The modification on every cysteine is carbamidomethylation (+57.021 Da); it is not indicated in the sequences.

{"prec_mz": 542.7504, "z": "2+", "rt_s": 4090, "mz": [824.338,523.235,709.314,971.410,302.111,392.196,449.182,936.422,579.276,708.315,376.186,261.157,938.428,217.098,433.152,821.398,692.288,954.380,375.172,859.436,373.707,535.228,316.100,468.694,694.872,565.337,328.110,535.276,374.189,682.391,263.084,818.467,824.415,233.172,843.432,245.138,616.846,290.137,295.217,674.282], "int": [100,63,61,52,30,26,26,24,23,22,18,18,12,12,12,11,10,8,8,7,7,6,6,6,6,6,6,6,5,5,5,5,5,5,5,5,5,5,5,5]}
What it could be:
* LFDWMMNK (0.99)
Modified residues: none | Elemental formula: C50H73N11O12S2 | Calculated mass: 1083.4882 Da | Precursor mass error: -1.8 ppm | Order taken from the database: N7-K8
Fragment assignments: 392.196 -> y3, 523.235 -> y4, 709.314 -> y5, 971.410 -> y7, 261.157 -> b2, 376.186 -> b3, 824.338 -> b6, 375.172 -> y3-NH3, 692.288 -> y5-NH3, 954.380 -> y7-NH3, 302.111 -> internal DW, 433.152 -> internal DWM, 449.182 -> internal FDW

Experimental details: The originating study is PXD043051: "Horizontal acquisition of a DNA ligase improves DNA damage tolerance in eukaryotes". Sample source (organism): Adineta vaga. Recorded for this sample: material: whole animal soluble protein extract. Digestion protease: trypsin. Acquired on timsTOF Pro.